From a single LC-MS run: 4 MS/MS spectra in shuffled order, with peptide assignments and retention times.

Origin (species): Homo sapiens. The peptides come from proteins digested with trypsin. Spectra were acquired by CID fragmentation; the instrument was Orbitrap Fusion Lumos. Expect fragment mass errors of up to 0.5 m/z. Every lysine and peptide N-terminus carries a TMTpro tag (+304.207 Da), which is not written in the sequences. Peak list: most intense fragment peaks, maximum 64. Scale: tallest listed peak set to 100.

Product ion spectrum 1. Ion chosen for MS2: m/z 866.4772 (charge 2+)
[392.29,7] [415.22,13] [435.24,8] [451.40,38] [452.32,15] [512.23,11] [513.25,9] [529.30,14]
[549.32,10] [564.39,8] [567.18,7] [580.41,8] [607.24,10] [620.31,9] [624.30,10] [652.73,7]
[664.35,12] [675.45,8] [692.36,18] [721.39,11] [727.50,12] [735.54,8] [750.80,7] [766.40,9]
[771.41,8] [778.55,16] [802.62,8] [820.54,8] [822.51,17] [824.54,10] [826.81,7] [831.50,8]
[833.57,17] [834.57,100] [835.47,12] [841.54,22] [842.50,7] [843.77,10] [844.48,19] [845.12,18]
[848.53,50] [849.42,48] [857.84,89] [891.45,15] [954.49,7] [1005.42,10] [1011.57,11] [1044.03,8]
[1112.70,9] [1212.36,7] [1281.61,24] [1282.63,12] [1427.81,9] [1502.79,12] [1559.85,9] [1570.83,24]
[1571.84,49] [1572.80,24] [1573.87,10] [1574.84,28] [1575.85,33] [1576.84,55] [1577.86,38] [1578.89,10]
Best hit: SGGNTGINFEK, 0.99
Annotation: 451.40 = y1 | 580.41 = y2 | 727.50 = y3 | 841.54 = y4 | 954.49 = y5 | 1011.57 = y6 | 1112.70 = y7 | 392.29 = b1 | 620.31 = b4 | 721.39 = b5 | 778.55 = b6 | 891.45 = b7 | 1005.42 = b8 | 1281.61 = b10 | 824.54 = y4-NH3 | 857.84 = parent-H2O 2+ | 452.32 = y1 isotope | 842.50 = y4 isotope | 1282.63 = b10 isotope
RT (min): 9.9

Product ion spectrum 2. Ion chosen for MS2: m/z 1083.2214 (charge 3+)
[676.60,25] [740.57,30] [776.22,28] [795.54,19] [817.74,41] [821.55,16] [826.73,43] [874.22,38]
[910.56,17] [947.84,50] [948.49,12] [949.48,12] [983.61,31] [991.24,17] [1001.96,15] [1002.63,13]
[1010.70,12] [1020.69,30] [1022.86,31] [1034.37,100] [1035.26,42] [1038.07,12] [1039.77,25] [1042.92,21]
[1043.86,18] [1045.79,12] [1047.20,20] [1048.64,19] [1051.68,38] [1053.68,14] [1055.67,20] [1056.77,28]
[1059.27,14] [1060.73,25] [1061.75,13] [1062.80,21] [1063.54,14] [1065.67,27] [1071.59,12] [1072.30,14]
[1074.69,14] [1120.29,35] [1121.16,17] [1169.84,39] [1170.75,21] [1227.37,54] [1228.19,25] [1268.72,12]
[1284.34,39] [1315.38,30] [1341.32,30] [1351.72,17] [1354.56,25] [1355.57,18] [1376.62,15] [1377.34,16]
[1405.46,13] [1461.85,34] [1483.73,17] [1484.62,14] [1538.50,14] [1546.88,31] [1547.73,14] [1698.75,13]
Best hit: KEEQEVQATLESEEVDLNAGLHGN, 0.99
Annotation: 795.54 = y8 | 910.56 = y9 | 1354.56 = y13 | 1483.73 = y14 | 1351.72 = b6 | 676.60 = b6 2+ | 740.57 = b7 2+ | 776.22 = b8 2+ | 826.73 = b9 2+ | 947.84 = b11 2+ | 991.24 = b12 2+ | 1055.67 = b13 2+ | 1120.29 = b14 2+ | 1169.84 = b15 2+ | 1227.37 = b16 2+ | 1376.62 = b19 2+ | 1355.57 = y13 isotope | 1484.62 = y14 isotope
RT (min): 62.8

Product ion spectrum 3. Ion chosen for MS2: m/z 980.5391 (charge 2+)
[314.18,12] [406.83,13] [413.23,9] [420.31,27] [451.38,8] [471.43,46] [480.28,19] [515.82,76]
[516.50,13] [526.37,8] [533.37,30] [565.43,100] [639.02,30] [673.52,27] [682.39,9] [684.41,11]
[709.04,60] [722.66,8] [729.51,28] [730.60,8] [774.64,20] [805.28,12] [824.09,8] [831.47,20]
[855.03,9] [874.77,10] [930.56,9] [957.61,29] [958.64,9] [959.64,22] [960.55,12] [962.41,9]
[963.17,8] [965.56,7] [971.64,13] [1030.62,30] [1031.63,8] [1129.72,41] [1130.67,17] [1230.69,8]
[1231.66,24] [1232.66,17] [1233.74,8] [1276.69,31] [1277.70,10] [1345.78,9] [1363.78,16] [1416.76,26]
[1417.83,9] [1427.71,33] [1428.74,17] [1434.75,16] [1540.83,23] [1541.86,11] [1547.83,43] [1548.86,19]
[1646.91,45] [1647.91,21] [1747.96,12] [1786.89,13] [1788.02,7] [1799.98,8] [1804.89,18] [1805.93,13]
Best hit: DLPVTEAVFSALVTGH, 0.99
Annotation: 314.18 = y3 | 413.23 = y4 | 526.37 = y5 | 684.41 = y7 | 831.47 = y8 | 930.56 = y9 | 1231.66 = y12 | 1427.71 = y14 | 1540.83 = y15 | 420.31 = b1 | 533.37 = b2 | 729.51 = b4 | 959.64 = b6 | 1030.62 = b7 | 1129.72 = b8 | 1276.69 = b9 | 1363.78 = b10 | 1434.75 = b11 | 1547.83 = b12 | 1646.91 = b13 | 1747.96 = b14 | 1804.89 = b15 | 1345.78 = b10-H2O | 1416.76 = b11-H2O | 971.64 = parent-H2O 2+ | 730.60 = b4 isotope | 960.55 = b6 isotope | 1031.63 = b7 isotope | 1232.66 = y12 isotope | 1277.70 = b9 isotope | 1417.83 = b11-H2O isotope | 1428.74 = y14 isotope | 1541.86 = y15 isotope | 1548.86 = b12 isotope | 1647.91 = b13 isotope | 1805.93 = b15 isotope
RT (min): 137.7

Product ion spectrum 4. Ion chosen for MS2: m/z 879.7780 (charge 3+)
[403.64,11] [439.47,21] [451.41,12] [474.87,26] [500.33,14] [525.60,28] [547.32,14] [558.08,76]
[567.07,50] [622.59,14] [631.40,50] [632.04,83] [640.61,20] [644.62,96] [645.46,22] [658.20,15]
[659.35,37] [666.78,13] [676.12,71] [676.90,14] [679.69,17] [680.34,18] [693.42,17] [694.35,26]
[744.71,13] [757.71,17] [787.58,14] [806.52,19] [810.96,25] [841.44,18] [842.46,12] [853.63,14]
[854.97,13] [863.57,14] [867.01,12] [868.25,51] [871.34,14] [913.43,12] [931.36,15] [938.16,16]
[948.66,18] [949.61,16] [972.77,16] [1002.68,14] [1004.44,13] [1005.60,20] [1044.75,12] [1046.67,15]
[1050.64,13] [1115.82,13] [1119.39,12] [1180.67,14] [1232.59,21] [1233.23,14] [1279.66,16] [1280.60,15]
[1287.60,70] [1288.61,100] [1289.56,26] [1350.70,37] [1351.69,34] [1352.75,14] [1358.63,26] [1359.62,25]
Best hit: MGSLLAATTEAPGEYFFSDGIR, 0.99
Annotation: 547.32 = y5 | 694.35 = y6 | 841.44 = y7 | 1004.44 = y8 | 1287.60 = y11 | 644.62 = y11 2+ | 1358.63 = y12 | 679.69 = y12 2+ | 693.42 = b4 | 806.52 = b5 | 948.66 = b7 | 1279.66 = b10 | 1350.70 = b11 | 676.12 = b11 2+ | 1232.59 = b21 2+ | 972.77 = b16 2+ or y18 2+ | 842.46 = y7 isotope | 1280.60 = b10 isotope | 1351.69 = b11 isotope | 1359.62 = y12 isotope
RT (min): 134.6